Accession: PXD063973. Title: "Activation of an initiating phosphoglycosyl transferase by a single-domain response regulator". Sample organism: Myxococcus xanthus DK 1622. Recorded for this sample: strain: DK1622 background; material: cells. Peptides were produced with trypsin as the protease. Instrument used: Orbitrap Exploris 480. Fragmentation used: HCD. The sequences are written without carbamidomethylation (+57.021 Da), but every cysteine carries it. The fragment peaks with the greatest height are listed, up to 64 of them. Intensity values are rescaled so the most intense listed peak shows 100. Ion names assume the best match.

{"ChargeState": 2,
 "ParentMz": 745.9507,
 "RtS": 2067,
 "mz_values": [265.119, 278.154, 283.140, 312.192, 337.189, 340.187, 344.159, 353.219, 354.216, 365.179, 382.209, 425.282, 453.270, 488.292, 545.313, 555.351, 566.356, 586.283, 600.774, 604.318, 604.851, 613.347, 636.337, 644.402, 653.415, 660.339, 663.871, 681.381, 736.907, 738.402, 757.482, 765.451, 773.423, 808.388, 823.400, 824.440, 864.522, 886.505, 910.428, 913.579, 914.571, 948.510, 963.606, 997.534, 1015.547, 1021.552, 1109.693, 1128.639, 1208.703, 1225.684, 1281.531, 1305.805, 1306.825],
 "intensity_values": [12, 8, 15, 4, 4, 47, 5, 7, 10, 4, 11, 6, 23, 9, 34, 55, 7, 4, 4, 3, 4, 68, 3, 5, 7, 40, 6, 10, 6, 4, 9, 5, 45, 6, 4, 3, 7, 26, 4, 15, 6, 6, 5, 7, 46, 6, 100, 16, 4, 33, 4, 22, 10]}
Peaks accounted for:
y6: 644.402
y7 +I: 757.482
y9 +GV: 913.579
y11 +PV: 1109.693
y11²⁺: 555.351
y13 +PV: 1305.805
y13²⁺: 653.415
b3 +GQP: 283.140
b4 +V: 382.209
b4-NH3: 365.179
b12-H2O: 1128.639
a4: 354.216
int. VPVG: 353.219
Peptide call: GQPVPVGVIGELVVK (prob. 90%)
Mods: none
Chemical formula: C69H119N17O19
Calculated monoisotopic mass: 1489.8868 Da
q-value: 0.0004
Source protein: Phenolphthiocerol/phthiocerol polyketide synthase subunit E (MXAN_4001, Q1D592)
Neutral mass: 1489.887 Da
Order not fixed by the main ion series: G1-Q2, P5-V6, G7-V8, G10-K15